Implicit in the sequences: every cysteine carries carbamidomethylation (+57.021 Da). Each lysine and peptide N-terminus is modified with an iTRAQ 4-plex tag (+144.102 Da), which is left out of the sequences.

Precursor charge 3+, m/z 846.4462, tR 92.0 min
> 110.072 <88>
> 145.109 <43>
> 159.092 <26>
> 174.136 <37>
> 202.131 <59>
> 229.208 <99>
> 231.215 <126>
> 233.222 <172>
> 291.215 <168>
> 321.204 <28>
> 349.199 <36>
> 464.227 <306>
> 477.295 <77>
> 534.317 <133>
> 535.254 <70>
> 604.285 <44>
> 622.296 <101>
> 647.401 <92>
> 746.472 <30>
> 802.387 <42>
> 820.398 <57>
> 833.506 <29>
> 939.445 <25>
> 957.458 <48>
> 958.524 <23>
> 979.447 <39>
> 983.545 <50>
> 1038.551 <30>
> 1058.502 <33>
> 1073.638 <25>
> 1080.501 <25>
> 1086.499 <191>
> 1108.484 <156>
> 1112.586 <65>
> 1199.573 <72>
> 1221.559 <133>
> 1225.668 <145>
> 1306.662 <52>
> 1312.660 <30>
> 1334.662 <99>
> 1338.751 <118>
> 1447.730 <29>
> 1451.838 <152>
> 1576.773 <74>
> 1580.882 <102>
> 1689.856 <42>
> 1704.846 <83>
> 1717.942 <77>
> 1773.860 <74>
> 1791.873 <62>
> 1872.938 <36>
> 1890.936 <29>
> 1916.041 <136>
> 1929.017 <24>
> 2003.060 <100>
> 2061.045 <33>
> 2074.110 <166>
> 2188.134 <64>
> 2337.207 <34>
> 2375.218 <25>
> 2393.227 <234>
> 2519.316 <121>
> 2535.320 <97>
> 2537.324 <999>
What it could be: {"GFDASPTHELLIEQSVLGWK, carrying a sodium ion in place of a proton (+21.982 Da) at an undetermined site": "90%"}
Observed mass: 2536.317 Da
Peak identities: 291.22 y1, 477.30 y2, 534.32 y3, 647.40 y4, 746.47 y5, 833.51 y6, 1112.59 y8, 1225.67 y9, 1338.75 y10, 1451.84 y11, 1580.88 y12, 1717.94 y13, 1916.04 y15, 958.52 y15 2+, 2003.06 y16, 2074.11 y17, 202.13 b1, 349.20 b2, 464.23 b3, 622.30 b5, 820.40 b7, 957.46 b8, 1086.50 b9, 1199.57 b10, 1312.66 b11, 1576.77 b13, 1704.85 b14, 1791.87 b15, 1890.94 b16, 2061.05 b18, 604.29 b5-H2O, 802.39 b7-H2O, 939.45 b8-H2O, 1773.86 b15-H2O, 1872.94 b16-H2O, 174.14 a1, 321.20 a2, 1058.50 a9, 2537.32 precursor, 110.07 imm(H), 159.09 imm(W), 145.11 whole tag

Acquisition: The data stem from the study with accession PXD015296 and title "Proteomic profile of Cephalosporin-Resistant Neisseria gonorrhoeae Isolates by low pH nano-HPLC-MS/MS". The biological material was derived from Neisseria gonorrhoeae. Recorded for this sample: material: cells; medium: GC agar; time: 20 h growth; extract: whole-cell lysate, tryptic peptides; itraq channels: reference strain ATCC 49226 (114) and three cephalosporin-resistant clinical isolates (115, 116, 117). The digest was prepared with trypsin. For these measurements the instrument was Q Exactive.